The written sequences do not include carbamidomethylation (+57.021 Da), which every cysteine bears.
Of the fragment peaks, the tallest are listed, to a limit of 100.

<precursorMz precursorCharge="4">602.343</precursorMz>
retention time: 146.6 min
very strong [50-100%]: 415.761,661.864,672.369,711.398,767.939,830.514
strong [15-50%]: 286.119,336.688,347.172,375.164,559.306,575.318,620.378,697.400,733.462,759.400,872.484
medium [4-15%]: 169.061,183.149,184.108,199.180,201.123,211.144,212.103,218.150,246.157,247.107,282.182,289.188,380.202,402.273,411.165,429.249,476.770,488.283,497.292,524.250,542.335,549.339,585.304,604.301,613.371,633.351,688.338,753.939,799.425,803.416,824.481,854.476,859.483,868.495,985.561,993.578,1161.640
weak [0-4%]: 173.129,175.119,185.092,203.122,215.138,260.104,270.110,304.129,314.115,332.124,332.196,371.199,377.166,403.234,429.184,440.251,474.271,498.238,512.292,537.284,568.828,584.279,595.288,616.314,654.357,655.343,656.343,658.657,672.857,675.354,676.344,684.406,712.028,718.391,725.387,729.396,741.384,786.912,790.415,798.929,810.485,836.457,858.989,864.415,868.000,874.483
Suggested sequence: RLVSRPQDALEGVILSPSLEAR (secure, 99%)
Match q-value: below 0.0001; Protein's organism: Mus musculus; Observed mass: 2405.343 Da
Fragment annotation:
- 711.398: b13++
- 767.939: b14++
- 672.369: y6+
- 661.864: b12++
- 759.400: y7+
- 872.484: y8+
- 575.318: y5+
- 336.688: y6++
- 824.481: b15++
- 476.770: b8++
- 246.157: y2+
- 633.351: b11++
- 201.123: int(LS)
- 859.483: b16-NH3++
- 488.283: y4+
- 985.561: y9+
- 380.202: y7++
- 854.476: y8-H2O+
- 185.092: int(SP)
- 371.199: y7-H2O++
- 175.119: y1+
- 512.292: b9++
- 173.129: int(LS-CO)
- 655.343: y6-NH3+
- 568.828: b10++
- 858.989: b16-H2O++
- 654.357: y6-H2O+
- 741.384: y7-H2O+
- 868.000: b16++

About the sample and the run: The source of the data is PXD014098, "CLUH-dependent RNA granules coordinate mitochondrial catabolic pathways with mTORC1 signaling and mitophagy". Derived from Mus musculus. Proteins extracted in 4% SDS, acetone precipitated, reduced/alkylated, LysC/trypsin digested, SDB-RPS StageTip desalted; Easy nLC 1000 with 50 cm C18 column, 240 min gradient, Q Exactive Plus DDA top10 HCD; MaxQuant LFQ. Protease: trypsin. Which fragmentation method? HCD.